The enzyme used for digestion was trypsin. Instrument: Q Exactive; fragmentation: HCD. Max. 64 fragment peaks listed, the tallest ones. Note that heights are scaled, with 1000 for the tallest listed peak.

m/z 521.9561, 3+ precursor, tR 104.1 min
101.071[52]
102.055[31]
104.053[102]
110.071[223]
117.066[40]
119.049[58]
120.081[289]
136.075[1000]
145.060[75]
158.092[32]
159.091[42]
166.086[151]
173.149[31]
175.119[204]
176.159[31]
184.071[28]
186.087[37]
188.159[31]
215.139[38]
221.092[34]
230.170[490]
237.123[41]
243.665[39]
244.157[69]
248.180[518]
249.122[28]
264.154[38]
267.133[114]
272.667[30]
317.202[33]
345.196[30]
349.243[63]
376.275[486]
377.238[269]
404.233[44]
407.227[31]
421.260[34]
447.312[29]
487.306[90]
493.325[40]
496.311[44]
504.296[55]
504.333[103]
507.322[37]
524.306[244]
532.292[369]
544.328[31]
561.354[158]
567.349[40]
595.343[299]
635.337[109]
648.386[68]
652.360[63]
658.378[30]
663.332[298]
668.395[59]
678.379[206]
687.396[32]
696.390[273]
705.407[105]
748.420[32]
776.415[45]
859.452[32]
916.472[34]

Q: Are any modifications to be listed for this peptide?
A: Yes. Modification(s): a TMT 6/10/11-plex tag on the N-terminus and a TMT 6/10/11-plex tag on K10.

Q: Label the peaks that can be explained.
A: y1 (376.275) | y2 (504.333) | y3 (561.354) | y4 (648.386) | y5 (705.407) | b1 (377.238) | b2 (524.306) | b3 (595.343) | b4 (696.390) | b5 (859.452) | b6 (916.472) | y2-17 (487.306) | y2-17^2 (244.157) | y3-17 (544.328) | y3-17^2 (272.667) | y5-18 (687.396) | b4-18 (678.379) | a1 (349.243) | a2 (496.311) | a3 (567.349) | a4 (668.395) | internal GS-28 (117.066) | internal GS (145.060) | internal GQ-28 (158.092) | internal GQ (186.087) | internal YG (221.092) | Q immonium (101.071) | F immonium (120.081) | Y immonium (136.075) | whole tag (230.170)

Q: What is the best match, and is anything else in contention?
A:
1. [+229.1629]-FFATYGSGQK[+229.1629] 99%

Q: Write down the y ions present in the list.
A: y1, y2, y3, y4 and y5.

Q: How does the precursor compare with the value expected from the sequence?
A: Against the calculated m/z of 521.9572, the error is -2.2 ppm.

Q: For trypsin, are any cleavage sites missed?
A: Zero.